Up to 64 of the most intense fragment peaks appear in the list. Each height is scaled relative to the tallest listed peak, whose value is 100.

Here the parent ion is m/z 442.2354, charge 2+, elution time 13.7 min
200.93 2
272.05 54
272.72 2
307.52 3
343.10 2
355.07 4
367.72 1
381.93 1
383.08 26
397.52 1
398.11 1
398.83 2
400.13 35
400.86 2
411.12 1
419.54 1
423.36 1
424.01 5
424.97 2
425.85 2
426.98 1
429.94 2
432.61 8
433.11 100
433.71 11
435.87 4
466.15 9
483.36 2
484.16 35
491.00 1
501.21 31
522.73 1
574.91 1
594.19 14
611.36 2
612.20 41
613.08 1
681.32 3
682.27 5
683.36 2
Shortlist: {"GLEPSGAPR": 0.35, "none of these": 0.65}
Explained peaks: 272.05 (y2 or a3), 343.10 (y3), 383.08 (y4-NH3), 400.13 (y4), 433.11 (precursor-H2O²⁺), 466.15 (b5-H2O), 484.16 (b5), 594.19 (b7-H2O), 612.20 (b7), 613.08 (b7+i), 681.32 (a8)

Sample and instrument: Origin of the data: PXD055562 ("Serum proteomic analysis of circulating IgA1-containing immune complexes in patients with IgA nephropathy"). Sample from Homo sapiens. Cleaved with trypsin. Measurements were performed with LTQ Orbitrap Velos as the instrument. Fragment tolerance: 0.5 m/z.